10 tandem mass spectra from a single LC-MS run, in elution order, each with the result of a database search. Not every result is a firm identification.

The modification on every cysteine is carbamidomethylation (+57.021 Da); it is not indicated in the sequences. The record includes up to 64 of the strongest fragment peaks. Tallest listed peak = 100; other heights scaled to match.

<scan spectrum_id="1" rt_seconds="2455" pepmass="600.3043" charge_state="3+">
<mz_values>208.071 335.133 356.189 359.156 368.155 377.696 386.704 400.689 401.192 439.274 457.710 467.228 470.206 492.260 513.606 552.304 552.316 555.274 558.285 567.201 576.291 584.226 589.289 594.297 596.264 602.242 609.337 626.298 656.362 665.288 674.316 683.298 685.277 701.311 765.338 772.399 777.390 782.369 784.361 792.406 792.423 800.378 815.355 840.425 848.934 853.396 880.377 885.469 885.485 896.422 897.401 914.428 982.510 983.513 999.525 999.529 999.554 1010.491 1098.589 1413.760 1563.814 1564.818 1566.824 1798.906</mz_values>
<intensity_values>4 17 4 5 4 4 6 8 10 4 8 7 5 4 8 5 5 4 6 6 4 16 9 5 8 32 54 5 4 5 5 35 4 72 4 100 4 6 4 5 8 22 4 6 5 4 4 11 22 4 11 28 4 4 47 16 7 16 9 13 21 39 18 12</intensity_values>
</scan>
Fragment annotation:
552.316: y4
609.337: y5 +G
772.399: y6 +Y
386.704: y6^2
885.485: y7 +I
999.525: y8 +N
1098.589: y9 +V
656.362: y11^2 +NV
602.242: b6
701.311: b7 +V
800.378: b8 +V
914.428: b9 +N
982.510: y8-NH3
1564.818: y14-H2O
683.298: b7-H2O
782.369: b8-H2O
897.401: b9-NH3
594.297: parent-H2O^3
1798.906: parent
335.133: YGN internal
983.513: y8-NH3 M+1
Candidate peptides:
#1 SESTT[-18.0106]NVVNIYGNYKK, probability 25%
#2 SEST[-18.0106]TNVVNIYGNYKK, probability 25%
#3 SES[-18.0106]TTNVVNIYGNYKK, probability 20%
#4 S[-18.0106]ESTTNVVNIYGNYKK, probability 15%
The fragments leave the site open.

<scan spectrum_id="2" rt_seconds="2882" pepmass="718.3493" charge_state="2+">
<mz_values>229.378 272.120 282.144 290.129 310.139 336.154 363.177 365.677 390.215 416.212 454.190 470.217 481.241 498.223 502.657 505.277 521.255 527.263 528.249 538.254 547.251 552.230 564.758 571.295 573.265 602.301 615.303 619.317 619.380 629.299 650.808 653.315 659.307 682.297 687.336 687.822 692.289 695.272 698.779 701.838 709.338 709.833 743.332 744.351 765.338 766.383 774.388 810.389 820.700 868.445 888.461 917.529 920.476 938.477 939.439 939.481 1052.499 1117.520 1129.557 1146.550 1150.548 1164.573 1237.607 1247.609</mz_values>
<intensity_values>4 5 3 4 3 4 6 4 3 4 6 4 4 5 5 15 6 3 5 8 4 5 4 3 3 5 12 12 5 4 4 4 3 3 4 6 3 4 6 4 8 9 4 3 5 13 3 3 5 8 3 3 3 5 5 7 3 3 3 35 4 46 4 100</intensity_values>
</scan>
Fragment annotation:
505.277: y4
619.317: y5 +N
766.383: y6 +F
938.477: y8 +AT
1164.573: y10 +PE
1247.609: y11 +T[-18.0106]
272.120: b3 +TST[-18.0106]
498.223: b5 +PE
390.215: y3-H2O
602.301: y5-NH3
920.476: y8-H2O
1146.550: y10-H2O
615.303: y11-H2O^2
659.307: y12-NH3^2
709.338: parent-H2O^2
709.833: parent-NH3^2
310.139: T[-18.0106]PE internal
Candidate peptides:
#1 TST[-18.0106]PEATFNPNFK, probability 35%
#2 TSTPE[-18.0106]ATFNPNFK, probability 25%
#3 T[-18.0106]STPEATFNPNFK, probability 15%
#4 TS[-18.0106]TPEATFNPNFK, probability 10%
The fragments leave the site open.

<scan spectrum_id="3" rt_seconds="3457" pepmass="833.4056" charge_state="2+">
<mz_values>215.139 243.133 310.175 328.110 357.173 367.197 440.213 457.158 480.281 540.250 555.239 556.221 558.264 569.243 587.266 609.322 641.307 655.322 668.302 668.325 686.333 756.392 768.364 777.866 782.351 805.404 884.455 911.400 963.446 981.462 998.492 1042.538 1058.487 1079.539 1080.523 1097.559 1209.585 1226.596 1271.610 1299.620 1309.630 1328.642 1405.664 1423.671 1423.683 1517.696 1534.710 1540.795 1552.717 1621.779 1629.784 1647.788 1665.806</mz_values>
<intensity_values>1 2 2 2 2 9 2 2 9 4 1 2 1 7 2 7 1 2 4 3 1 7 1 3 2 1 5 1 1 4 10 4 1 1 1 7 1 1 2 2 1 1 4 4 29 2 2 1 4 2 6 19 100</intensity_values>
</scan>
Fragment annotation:
310.175: y2 +YK
367.197: y3 +G
480.281: y4 +L
609.322: y5 +E
756.392: y6 +F
884.455: y7 +Q
998.492: y8 +N
1097.559: y9 +V
1226.596: y10 +E
1309.630: y11 +T[-18.0106]
655.322: y11^2
1423.683: y12 +N
1552.717: y13 +E
243.133: b2 +LE
357.173: b3 +N
440.213: b4 +T[-18.0106]
668.325: b6 +EV
1299.620: b11
981.462: y8-NH3
1079.539: y9-H2O
1209.585: y10-NH3
1405.664: y12-H2O
1534.710: y13-H2O
215.139: a2
1665.806: parent
Candidate peptides:
#1 LENT[-18.0106]EVNQFELGYK, probability 90%

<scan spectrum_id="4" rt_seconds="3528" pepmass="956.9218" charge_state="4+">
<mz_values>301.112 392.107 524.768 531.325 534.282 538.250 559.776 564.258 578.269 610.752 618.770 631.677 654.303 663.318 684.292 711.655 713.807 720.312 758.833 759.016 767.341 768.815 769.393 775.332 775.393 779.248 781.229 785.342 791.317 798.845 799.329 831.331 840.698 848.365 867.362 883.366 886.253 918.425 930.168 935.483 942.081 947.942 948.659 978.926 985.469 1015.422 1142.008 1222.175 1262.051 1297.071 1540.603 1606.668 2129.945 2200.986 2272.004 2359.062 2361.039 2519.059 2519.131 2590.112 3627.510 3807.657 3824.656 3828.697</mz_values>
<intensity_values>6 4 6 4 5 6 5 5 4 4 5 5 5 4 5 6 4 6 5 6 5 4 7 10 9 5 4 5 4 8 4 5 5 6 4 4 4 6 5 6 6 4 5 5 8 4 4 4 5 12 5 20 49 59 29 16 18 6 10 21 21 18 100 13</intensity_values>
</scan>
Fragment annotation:
985.469: y19^2
2129.945: y20 +C
2200.986: y21 +A
2272.004: y22 +A
2359.062: y23 +S
2519.059: y24 +C
2590.112: y25 +A
775.393: b7
538.250: b10^2 +N[+0.9840]NA
848.365: b16^2
1015.422: b19^2 +CSS
768.815: b14-NH3^2
1606.668: b15-H2O
3824.656: parent
301.112: N[+0.9840]NA internal
392.107: CAC internal
Candidate peptides:
#1 VVGKDEFN[+0.9840]NACACSAACSSGAMVFGDVNDKESEVAK, probability 40%
#2 VVGKDEFNN[+0.9840]ACACSAACSSGAMVFGDVNDKESEVAK, probability 35%
The fragments leave the site open.

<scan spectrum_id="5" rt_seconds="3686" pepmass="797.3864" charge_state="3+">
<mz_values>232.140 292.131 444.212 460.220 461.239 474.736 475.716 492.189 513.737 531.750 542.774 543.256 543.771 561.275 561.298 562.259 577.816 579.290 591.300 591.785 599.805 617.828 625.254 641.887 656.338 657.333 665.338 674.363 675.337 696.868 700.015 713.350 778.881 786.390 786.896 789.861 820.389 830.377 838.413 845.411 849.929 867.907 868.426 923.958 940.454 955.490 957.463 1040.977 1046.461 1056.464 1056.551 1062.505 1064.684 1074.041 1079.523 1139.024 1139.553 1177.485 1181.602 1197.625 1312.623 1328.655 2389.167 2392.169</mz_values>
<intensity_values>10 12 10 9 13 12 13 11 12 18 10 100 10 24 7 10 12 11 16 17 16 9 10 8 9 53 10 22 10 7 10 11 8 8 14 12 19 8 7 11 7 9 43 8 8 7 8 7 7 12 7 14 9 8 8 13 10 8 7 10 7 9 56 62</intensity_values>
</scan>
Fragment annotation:
232.140: y2 +GR
460.220: y4 +NN
561.275: y5 +T
674.363: y6 +L
1062.505: y9 +N[-17.0265]QY
531.750: y9^2
1139.024: y19^2
955.490: b8
542.774: b9^2 +E
1197.625: b10 +L
1328.655: b11 +M
713.350: b12^2 +N[-17.0265]
543.256: y5-H2O
656.338: y6-H2O
657.333: y6-NH3
820.389: y7-NH3
474.736: y8-NH3^2
957.463: b16-NH3^2
Candidate peptides:
#1 IVLRDENDELMN[-17.0265]QYLTNNGR, probability 40%
#2 IVLRDENDELMNQ[-17.0265]YLTNNGR, probability 15%
The fragments leave the site open.

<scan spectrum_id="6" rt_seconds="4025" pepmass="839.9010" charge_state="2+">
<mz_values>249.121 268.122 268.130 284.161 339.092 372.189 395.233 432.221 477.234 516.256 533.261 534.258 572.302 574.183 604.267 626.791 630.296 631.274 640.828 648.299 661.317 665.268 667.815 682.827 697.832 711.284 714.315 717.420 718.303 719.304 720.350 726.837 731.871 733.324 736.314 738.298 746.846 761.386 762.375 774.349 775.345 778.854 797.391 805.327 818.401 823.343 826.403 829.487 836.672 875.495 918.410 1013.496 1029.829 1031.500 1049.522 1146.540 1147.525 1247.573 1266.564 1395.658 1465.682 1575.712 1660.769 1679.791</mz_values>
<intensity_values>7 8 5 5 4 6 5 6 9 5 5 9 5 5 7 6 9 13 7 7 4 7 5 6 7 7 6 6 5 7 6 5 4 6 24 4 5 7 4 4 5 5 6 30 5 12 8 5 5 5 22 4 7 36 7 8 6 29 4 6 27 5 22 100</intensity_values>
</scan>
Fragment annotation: no assignments
Candidate peptides: none found

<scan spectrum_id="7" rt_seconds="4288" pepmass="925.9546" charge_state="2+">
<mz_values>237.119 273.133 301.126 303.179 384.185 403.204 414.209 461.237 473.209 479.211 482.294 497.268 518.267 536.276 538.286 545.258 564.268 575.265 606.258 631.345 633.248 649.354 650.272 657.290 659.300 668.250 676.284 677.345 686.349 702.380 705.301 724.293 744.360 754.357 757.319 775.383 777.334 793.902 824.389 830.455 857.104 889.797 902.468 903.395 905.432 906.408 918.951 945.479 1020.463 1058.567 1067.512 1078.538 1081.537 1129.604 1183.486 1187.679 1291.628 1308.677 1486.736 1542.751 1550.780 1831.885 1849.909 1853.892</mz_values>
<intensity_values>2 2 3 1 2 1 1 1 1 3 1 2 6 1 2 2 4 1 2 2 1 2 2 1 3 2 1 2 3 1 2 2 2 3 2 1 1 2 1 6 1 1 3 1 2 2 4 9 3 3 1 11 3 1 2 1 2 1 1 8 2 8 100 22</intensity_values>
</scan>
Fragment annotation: no assignments
Candidate peptides: none found

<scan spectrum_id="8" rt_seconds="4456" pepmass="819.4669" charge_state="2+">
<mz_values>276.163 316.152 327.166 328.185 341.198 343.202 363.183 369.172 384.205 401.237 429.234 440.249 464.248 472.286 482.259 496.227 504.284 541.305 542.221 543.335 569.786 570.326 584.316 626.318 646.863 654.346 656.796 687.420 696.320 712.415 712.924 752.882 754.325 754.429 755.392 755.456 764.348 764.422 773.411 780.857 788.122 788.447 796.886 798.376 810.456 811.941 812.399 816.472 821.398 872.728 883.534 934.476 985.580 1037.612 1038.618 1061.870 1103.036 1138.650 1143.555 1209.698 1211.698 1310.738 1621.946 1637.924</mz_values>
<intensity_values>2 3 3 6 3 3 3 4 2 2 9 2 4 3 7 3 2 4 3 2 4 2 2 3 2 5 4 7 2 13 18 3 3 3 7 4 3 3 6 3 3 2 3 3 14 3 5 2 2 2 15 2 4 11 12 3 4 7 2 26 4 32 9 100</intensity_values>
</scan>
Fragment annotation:
276.163: y2 +TR
687.420: y6
883.534: y8 +PV
1037.612: y10 +AT[-18.0106]
1138.650: y11 +T
1209.698: y12 +A
1310.738: y13 +T
712.415: y14^2 +I
328.185: b3 +DVI
429.234: b4 +T
755.392: b8
646.863: y13-H2O^2
482.259: b5-H2O
654.346: b7-H2O
401.237: a4
810.456: parent-H2O^2
1637.924: parent
327.166: ATAT[-18.0106] internal
1038.618: y10 M+1
Candidate peptides:
#1 DVITATAT[-18.0106]PVLQGITR, probability 85%

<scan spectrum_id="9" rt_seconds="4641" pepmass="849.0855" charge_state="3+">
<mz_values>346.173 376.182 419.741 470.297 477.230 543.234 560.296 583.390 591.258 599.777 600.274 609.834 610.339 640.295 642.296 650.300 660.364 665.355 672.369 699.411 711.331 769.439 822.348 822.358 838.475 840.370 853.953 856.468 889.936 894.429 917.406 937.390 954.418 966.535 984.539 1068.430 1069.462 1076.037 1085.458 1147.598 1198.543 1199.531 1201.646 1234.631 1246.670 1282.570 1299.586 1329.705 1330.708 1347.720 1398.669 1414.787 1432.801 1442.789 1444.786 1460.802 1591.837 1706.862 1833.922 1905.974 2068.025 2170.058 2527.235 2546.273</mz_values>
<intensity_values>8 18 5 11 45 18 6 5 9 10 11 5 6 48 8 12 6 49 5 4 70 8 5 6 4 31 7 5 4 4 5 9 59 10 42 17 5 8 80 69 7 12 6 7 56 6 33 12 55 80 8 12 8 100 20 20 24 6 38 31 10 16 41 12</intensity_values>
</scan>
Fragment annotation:
376.182: y4
477.230: y5 +T
640.295: y6 +Y
711.331: y7 +A
840.370: y8 +E
954.418: y9 +N
1085.458: y10 +M
543.234: y10^2
1198.543: y11 +I
599.777: y11^2
1299.586: y12 +T
650.300: y12^2
1398.669: y13 +V
470.297: b4
583.390: b5 +L
769.439: b7 +DA
856.468: b8 +S
984.539: b9 +Q
1147.598: b10 +Y
1246.670: b11 +V
1347.720: b12 +T
1460.802: b13 +I
1591.837: b14 +M
1905.974: b17 +NEA
2170.058: b19 +YT
822.358: y8-H2O
937.390: y9-NH3
1068.430: y10-NH3
591.258: y11-NH3^2
1282.570: y12-NH3
838.475: b8-H2O
419.741: b8-H2O^2
966.535: b9-H2O
1329.705: b12-H2O
1330.708: b12-NH3
665.355: b12-H2O^2
1442.789: b13-H2O
1432.801: a13
600.274: y11^2 M+1
Candidate peptides:
#1 KIDLLDASQYVTIMNEAYTN[+0.9840]GGK, probability 95%

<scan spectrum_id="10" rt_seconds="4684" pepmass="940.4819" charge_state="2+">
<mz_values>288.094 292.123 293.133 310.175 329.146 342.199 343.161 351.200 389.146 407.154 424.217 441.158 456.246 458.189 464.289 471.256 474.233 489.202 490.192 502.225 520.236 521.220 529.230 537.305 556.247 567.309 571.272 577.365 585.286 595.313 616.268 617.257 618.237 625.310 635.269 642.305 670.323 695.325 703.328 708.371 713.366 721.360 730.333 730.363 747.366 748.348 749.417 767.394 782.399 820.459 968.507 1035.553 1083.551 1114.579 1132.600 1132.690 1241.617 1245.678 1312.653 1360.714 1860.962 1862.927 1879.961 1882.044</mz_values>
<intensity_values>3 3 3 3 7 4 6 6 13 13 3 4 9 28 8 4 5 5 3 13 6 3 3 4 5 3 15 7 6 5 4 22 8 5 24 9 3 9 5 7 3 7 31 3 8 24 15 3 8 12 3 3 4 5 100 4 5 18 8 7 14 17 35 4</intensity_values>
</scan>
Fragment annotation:
351.200: y3 +FGK
464.289: y4 +L
577.365: y5 +I
749.417: y7 +GD
820.459: y8 +A
1035.553: y10 +NT
1132.600: y11 +P
1245.678: y12 +L
1360.714: y13 +D
407.154: b3 +Q[+0.9840]YN
520.236: b4 +L
635.269: b5 +D
748.348: b6 +L
1114.579: y11-H2O
389.146: b3-H2O
502.225: b4-H2O
617.257: b5-H2O
618.237: b5-NH3
730.333: b6-H2O
342.199: LDL internal
343.161: NLD internal
456.246: NLDL internal
Candidate peptides:
#1 Q[+0.9840]YNLDLPNTAGDILFGK, probability 85%
#2 QYN[+0.9840]LDLPNTAGDILFGK, probability 15%
The fragments leave the site open.

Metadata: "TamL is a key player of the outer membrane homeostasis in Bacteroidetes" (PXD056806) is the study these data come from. The sample under study is from Flavobacterium johnsoniae. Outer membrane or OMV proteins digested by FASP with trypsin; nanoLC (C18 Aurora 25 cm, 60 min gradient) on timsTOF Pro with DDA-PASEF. Sample details: medium: CYE medium. The proteins were cleaved with trypsin. Instrument for these spectra: timsTOF Pro.